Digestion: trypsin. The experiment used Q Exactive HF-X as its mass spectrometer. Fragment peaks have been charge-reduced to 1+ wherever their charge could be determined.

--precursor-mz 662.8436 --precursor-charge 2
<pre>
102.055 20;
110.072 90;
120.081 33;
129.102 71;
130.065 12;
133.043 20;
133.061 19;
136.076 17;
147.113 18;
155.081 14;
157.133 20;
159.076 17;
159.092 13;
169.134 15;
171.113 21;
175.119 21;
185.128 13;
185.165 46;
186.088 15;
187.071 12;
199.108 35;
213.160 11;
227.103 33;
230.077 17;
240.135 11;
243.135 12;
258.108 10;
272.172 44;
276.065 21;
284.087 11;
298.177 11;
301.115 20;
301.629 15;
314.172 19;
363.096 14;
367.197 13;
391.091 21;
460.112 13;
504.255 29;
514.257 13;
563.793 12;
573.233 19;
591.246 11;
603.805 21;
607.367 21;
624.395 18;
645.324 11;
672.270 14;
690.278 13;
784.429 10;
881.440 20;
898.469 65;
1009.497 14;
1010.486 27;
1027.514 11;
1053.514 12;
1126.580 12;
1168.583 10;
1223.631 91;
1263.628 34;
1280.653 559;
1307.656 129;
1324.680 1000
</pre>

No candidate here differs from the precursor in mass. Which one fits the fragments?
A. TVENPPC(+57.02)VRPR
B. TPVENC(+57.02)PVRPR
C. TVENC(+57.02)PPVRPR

B fits best. Matched b and y ions: 5 for A, 13 for B and 5 for C.

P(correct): 99%
Assigned peaks:
* 175.119 = y1
* 272.172 = y2
* 624.395 = y5
* 784.429 = y6
* 898.469 = y7
* 1027.514 = y8
* 514.257 = y8^2
* 1126.580 = y9
* 563.793 = y9^2
* 1223.631 = y10
* 199.108 = b2
* 298.177 = b3
* 1053.514 = b9
* 607.367 = y5-NH3
* 881.440 = y7-NH3
* 1009.497 = y8-H2O
* 1010.486 = y8-NH3
* 603.805 = y10-NH3^2
* 171.113 = a2
* 1324.680 = p
* 102.055 = immonium E
* 133.043 = immonium C(cam)